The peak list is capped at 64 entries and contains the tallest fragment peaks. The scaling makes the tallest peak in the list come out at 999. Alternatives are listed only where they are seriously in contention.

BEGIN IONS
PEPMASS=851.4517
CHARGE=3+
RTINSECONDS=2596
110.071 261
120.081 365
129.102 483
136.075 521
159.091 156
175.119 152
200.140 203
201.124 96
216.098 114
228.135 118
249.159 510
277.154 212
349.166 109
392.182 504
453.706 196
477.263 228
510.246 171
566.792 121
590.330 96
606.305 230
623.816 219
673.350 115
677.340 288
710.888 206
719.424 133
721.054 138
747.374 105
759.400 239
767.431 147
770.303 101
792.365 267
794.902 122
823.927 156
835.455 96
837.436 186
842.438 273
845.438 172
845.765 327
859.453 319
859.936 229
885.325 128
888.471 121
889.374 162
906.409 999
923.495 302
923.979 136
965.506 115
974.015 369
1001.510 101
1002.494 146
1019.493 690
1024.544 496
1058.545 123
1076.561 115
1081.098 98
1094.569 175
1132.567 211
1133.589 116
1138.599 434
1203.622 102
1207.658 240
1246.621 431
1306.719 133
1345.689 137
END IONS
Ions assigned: 136.075 is immonium Y; 175.119 is y1; 200.140 is int. KA; 228.135 is int. NL; 249.159 is a2; 277.154 is b2; 349.166 is y2; 392.182 is b3; 453.706 is y7++; 477.263 is y3; 510.246 is y8++; 566.792 is y9++; 606.305 is b5; 623.816 is y10++; 673.350 is y11++; 677.340 is y5; 710.888 is b13++; 721.054 is y19+++; 759.400 is y20+++; 767.431 is b14++; 792.365 is y6; 823.927 is y14++; 835.455 is b7; 845.438 is prec-H2O+++; 845.765 is prec-NH3+++; 859.453 is y15++; 888.471 is b8-H2O; 889.374 is y7-NH3; 906.409 is y7; 923.495 is y16++; 965.506 is b18-NH3++; 974.015 is b18++; 1019.493 is y8; 1024.544 is y18++; 1076.561 is b10-H2O; 1081.098 is y19++; 1094.569 is b10; 1132.567 is y9; 1138.599 is y20++; 1207.658 is b11; 1246.621 is y10; 1306.719 is b12; 1345.689 is y11
Rank 1: YLDLTTKASTLVNLLNDAEKC[Propionamide]R (90%)
Theoretical neutral mass: 2551.3316 Da
Error: +0.7 ppm
From protein: Tetratricopeptide repeat protein (Amuc_0965, B2UQR2)
Location: 563-584
Species: Akkermansia muciniphila
Observed mass: 2551.333 Da
Order taken from the database: Y1-L2, S9-T10

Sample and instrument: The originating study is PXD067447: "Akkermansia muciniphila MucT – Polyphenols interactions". Origin (species): Akkermansia muciniphila ATCC BAA-835. Sample conditions: strain: MucT (ATCC BAA-835); material: cells; medium: basal medium; treatment: vehicle control; time: 12 h. The digestion used trypsin. Measured on Orbitrap Exploris 480 (HCD).